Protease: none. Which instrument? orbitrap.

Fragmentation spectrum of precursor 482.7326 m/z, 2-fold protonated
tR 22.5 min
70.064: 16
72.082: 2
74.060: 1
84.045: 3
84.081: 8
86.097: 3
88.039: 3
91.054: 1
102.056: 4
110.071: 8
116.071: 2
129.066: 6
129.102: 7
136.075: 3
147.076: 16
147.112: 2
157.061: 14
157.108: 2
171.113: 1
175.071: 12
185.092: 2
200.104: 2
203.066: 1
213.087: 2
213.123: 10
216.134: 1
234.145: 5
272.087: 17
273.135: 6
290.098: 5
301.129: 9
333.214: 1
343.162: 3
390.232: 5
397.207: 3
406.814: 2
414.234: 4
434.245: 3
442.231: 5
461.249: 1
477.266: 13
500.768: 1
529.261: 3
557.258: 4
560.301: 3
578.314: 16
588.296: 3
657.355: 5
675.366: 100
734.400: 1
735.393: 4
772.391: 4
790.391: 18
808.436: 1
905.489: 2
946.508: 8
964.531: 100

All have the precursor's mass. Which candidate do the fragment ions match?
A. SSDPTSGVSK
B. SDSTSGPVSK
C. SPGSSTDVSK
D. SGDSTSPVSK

A (SSDPTSGVSK).

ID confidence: secure, 99%
Assignments: 70.064: imm. P; 72.082: imm. V; 74.060: imm. T; 84.081: imm. K-NH3; 88.039: imm. D; 129.102: y(1)-H2O; 147.076: a(2); 147.112: y(1); 157.061: b(2)-H2O; 175.071: b(2); 185.092: int DP-CO; 203.066: int SD; 213.087: int DP; 216.134: y(2)-H2O; 234.145: y(2); 272.087: b(3)-H2O; 290.098: b(3); 333.214: y(3); 343.162: int PTSG; 390.232: y(4); 442.231: int PTSGV; 477.266: y(5); 529.261: int PTSGVS; 560.301: y(6)-H2O; 578.314: y(6); 657.355: y(7)-H2O; 675.366: y(7); 790.391: y(8)